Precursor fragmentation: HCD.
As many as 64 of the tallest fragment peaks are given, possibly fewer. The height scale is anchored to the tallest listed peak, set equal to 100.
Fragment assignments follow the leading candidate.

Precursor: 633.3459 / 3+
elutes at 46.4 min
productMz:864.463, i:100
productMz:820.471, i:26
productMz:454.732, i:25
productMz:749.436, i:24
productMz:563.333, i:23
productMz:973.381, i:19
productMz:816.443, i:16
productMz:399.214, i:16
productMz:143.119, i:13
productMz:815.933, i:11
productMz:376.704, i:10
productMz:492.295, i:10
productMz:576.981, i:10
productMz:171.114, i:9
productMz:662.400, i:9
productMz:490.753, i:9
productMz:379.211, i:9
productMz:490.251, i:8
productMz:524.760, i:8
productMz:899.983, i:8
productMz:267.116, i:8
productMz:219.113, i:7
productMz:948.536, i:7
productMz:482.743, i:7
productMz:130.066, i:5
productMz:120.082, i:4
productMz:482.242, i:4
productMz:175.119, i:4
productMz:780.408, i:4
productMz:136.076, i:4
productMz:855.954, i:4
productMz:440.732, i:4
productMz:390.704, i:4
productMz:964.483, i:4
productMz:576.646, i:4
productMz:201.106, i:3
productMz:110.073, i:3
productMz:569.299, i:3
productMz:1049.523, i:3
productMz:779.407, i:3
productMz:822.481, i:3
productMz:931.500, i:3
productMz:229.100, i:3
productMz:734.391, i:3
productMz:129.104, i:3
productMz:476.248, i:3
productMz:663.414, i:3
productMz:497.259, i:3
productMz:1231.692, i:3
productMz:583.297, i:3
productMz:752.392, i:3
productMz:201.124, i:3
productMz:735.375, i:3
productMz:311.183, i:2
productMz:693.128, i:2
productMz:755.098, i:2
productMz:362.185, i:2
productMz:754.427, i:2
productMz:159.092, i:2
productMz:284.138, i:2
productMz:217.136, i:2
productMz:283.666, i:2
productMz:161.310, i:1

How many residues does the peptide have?
17 amino acid residues.

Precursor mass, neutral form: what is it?
Neutral mass: 1897.016 Da; formula: (m/z − 1.00728) × 3.

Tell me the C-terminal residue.
Arginine, R.

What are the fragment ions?
120.082 (immonium F), 143.119 (a2), 159.092 (immonium W), 171.114 (b2), 175.119 (y1), 284.138 (int(WP)), 311.183 (int(PGR)), 362.185 (y3-NH3), 379.211 (y3), 492.295 (y4), 563.333 (y5), 576.646 (y15 3+), 662.400 (y6), 749.436 (y7), 780.408 (b15-NH3 2+), 815.933 (y14 2+), 820.471 (y8), 855.954 (y15-NH3 2+), 864.463 (y15 2+), 899.983 (y16 2+), 931.500 (y9-NH3), 948.536 (y9)

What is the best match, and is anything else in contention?
VAPGRWPWQASVALGFR, very strong